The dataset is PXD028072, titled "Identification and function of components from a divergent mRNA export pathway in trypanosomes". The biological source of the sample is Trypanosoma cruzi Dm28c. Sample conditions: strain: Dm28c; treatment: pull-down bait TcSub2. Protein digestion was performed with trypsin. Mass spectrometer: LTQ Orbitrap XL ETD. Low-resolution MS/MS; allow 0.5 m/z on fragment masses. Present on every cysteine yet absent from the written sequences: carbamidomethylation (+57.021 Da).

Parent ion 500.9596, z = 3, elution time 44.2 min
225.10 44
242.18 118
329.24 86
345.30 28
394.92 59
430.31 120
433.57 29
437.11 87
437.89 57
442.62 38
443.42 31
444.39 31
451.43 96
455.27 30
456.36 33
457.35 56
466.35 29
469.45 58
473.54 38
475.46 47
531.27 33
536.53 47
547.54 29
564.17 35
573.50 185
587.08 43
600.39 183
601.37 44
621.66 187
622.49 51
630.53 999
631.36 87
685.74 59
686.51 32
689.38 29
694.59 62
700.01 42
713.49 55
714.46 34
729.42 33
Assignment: LQNPVHVLVATPGR
How sure: 99%
Mods: none; Calculated monoisotopic mass: 1499.8572 Da; Precursor error: -0.2 ppm; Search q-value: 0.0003; Measured neutral mass: 1499.857 Da; Order not fixed by the main ion series: P4-V5, V9-A10, P12-R14
Matched peaks: 329.24 -> y3; 430.31 -> y4; 600.39 -> y6; 713.49 -> y7; 475.46 -> y9^2; 573.50 -> y11^2; 630.53 -> y12^2; 694.59 -> y13^2; 242.18 -> b2; 689.38 -> b6; 394.92 -> b7^2; 451.43 -> b8^2; 536.53 -> b10^2; 587.08 -> b11^2; 601.37 -> y6+i